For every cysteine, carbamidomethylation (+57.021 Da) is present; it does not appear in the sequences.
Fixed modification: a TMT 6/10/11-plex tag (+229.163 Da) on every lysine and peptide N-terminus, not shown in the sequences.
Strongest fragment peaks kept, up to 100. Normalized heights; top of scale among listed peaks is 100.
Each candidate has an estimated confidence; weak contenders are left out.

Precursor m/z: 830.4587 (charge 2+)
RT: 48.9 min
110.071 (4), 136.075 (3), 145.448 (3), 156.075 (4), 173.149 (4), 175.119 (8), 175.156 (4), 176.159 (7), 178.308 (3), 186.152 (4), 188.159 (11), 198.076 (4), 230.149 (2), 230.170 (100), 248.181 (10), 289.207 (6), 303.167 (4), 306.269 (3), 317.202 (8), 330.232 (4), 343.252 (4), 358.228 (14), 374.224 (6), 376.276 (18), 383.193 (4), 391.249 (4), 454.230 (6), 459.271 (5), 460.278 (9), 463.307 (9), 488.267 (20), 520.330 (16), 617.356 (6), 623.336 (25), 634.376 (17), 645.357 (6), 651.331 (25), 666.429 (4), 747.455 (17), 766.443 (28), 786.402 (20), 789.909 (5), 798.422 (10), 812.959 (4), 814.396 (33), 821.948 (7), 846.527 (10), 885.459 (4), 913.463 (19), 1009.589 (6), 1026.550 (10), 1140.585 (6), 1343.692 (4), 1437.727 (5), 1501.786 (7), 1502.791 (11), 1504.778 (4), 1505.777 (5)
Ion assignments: 136.075 -> Y immonium | 230.170 -> cleaved tag | 289.207 -> a1 | 317.202 -> b1 | 374.224 -> b2 | 376.276 -> y1 | 460.278 -> a3 | 463.307 -> y2 | 488.267 -> b3 | 520.330 -> y3 | 623.336 -> a4 | 634.376 -> y4 | 651.331 -> b4 | 747.455 -> y5 | 786.402 -> a5 | 814.396 -> b5 | 821.948 -> precursor-NH3^2 | 846.527 -> y6 | 913.463 -> b6 | 1009.589 -> y7 | 1026.550 -> b7 | 1140.585 -> b8
Likeliest peptide: SGNYYVLNGSK, probability 99%
Mods: only the fixed ones
Matched intensity: 64%
Bond coverage: 10 of 10

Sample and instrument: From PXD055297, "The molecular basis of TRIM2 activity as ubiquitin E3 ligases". The study covers Homo sapiens and Mus musculus. Sample details: method: TMT isobaric labelling, high pH reversed-phase fractionation, nanoLC-MS/MS DDA; fraction: fraction 3. Proteins were cut into peptides with trypsin. Fragmentation used: HCD.